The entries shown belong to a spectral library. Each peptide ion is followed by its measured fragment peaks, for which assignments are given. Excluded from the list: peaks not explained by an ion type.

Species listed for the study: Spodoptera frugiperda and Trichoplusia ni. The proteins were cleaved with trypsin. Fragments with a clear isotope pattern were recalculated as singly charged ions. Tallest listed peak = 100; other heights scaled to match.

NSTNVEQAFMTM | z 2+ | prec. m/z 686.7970
120.081 37 F immonium
150.059 49 y1
174.087 13 a2
202.082 13 b2
233.096 37 y2-H2O
251.106 100 y2
285.120 6 b3-H2O
311.136 13 int. EQA-H2O
329.146 7 int. EQA
364.135 6 y3-H2O
382.143 11 y3
417.173 11 b4
471.221 5 int. NVEQ
499.213 13 b5-NH3
511.206 6 y4-H2O
516.240 23 b5
582.242 5 y5-H2O
773.345 14 b7
826.370 6 b8-H2O
827.362 18 b8-NH3
844.380 33 b8
973.432 6 b9-H2O
974.436 7 b9-H2O iso1
991.446 18 b9
Conf.: 99%

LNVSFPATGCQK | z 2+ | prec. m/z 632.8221
120.081 4 F immonium
129.102 2 y1-H2O
147.113 2 y1
186.123 3 int. NV-CO
187.108 3 int. VS
200.139 3 a2
211.108 13 b2-NH3
214.119 2 int. NV
228.135 63 b2
270.146 2 int. PAT
327.203 11 b3
414.237 3 b4
435.201 9 y4
536.248 13 y5
558.235 2 int. PATGCQ
607.286 7 y6
686.336 3 y7-H2O
704.340 100 y7
851.408 31 y8
920.434 2 y9-H2O
938.441 60 y9
1037.508 29 y10
Conf.: 99%

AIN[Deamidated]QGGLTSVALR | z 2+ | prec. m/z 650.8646
157.134 28 a2
175.120 5 y1
185.129 8 b2
216.098 5 int. N[Deamidated]Q-CO
244.093 13 int. N[Deamidated]Q
288.204 2 y2
301.115 3 int. N[Deamidated]QG
358.137 2 int. N[Deamidated]QGG
359.241 6 y3
428.213 2 b4
458.311 3 y4
545.343 11 y5
550.295 2 y11-NH3++
646.390 28 y6
759.473 7 y7
816.493 20 y8
855.499 2 y9-H2O
873.515 100 y9
983.562 3 y10-H2O
984.554 4 y10-NH3
1001.575 12 y10
1116.603 62 y11
1229.692 3 y12
Conf.: 99%

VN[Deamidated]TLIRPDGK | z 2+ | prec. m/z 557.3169
129.102 36 y1-H2O
147.113 7 y1
187.107 12 a2
204.135 36 y2
215.103 23 b2
215.139 9 int. TL
298.141 8 b3-H2O
316.150 13 b3
507.788 14 y9++
548.319 8 precursor-H2O++
572.319 15 y5
685.398 51 y6
798.484 28 y7
899.534 100 y8
910.500 33 b8
1014.551 55 y9
1113.631 81 precursor
Conf.: 99%